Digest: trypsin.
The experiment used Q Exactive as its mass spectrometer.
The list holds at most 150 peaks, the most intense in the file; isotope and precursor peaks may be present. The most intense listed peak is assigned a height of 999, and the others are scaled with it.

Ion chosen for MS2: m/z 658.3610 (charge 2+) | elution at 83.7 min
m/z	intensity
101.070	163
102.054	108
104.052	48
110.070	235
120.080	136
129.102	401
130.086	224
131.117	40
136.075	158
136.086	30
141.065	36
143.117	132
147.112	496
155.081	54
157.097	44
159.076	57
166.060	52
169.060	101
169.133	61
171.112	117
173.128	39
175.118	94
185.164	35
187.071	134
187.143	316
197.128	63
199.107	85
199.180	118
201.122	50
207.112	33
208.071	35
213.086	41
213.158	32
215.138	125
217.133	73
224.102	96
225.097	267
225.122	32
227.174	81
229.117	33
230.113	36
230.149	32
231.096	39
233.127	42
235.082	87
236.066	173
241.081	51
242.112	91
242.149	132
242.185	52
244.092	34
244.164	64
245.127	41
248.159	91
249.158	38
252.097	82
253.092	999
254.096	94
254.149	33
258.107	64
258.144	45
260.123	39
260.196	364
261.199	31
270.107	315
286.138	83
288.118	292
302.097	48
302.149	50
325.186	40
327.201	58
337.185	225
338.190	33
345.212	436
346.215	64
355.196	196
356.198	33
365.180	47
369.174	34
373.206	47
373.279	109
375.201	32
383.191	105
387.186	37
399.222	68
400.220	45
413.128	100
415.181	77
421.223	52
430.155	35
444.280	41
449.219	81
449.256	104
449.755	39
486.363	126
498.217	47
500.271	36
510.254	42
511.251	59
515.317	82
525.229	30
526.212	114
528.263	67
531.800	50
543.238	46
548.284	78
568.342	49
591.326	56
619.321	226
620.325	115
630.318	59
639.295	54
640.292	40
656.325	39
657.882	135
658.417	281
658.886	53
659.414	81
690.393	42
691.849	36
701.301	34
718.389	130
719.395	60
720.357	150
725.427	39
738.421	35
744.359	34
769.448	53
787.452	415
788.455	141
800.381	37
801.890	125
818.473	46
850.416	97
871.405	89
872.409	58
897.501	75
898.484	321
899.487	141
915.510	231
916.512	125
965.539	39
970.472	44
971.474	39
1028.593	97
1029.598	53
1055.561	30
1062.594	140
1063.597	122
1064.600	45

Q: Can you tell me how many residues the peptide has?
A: Peptide length = 12 residues.

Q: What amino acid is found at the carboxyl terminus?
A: Lysine (K).

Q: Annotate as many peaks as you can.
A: 147.112 is y1 | 260.196 is y2 | 373.279 is y3 | 486.363 is y4 | 787.452 is y7 | 915.510 is y8 | 1028.593 is y9 | 187.071 is b2 | 288.118 is b3 | 129.102 is y1-H2O | 130.086 is y1-NH3 | 242.185 is y2-H2O | 769.448 is y7-H2O | 897.501 is y8-H2O | 898.484 is y8-NH3 | 449.256 is y8-H2O++ | 169.060 is b2-H2O | 270.107 is b3-H2O | 383.191 is b4-H2O | 511.251 is b5-H2O | 102.054 is a1 | 159.076 is a2 | 260.123 is a3 | 286.138 is internal-GDL | 302.097 is internal-EGD | 399.222 is internal-GDLI | 400.220 is internal-GTLQ | 415.181 is internal-EGDL | 430.155 is internal-QEGD | 101.070 is immonium Q | 261.199 is y2 isotope | 449.755 is y8-H2O++ isotope | 788.455 is y7 isotope | 899.487 is y8-NH3 isotope | 916.512 is y8 isotope | 1029.598 is y9 isotope

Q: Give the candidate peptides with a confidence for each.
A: EGTLQEGDLILK [secure, 99%]
Likely also present: DHPFGFVAVPTK, 2+, precursor 657.84. Ions: 248.159 is y2 | 253.092 is b2 | 345.212 is y3 | 444.280 is y4 | 515.317 is y5 | 701.301 is b6 | 818.473 is y8 | 871.405 is b8 | 965.539 is y9 | 970.472 is b9 | 1062.594 is y10